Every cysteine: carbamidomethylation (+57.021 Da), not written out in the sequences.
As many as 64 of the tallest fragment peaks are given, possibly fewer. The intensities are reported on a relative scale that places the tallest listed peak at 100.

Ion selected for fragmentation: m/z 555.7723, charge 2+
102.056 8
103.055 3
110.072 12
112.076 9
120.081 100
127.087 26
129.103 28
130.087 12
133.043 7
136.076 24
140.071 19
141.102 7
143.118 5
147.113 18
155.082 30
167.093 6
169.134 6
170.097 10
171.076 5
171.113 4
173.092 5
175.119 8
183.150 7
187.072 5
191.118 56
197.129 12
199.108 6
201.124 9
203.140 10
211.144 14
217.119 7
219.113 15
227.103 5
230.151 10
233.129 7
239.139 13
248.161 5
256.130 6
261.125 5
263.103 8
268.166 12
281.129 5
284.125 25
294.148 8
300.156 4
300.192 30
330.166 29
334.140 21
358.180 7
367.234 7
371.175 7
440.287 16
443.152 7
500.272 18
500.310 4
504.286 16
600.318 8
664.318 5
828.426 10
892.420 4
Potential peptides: {"AFDLCPLM[Oxidation]K": "99%"}
Modifications: oxidation on M8; Precursor mass error: +4.6 ppm; From protein: Complement C5 (C5, A0A9L0RMF3); Species: Equus caballus; Stretches of unproven order: A1-F2, P6-L7
Identified fragments: 120.08 (F immonium); 191.12 (a2+); 129.10 (y1-H2O+); 334.14 (b3+); 147.11 (y1+); 504.29 (y4+); 440.29 (y4-CH4SO+); 219.11 (b2+); 130.09 (y1-NH3+); 230.15 (y2-CH4SO+); 828.43 (y7-CH4SO+); 294.15 (y2+); 600.32 (y5-CH4SO+); 133.04 (C(cam) immonium); 371.18 (int. LCP); 358.18 (int. PLM[Oxidation]); 664.32 (y5+); 892.42 (y7+)

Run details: In terms of species, the sample is from Equus caballus. Sample details: material: synovial fluid; extract: ProteoMiner depleted. Digest: trypsin. Spectra from Q Exactive.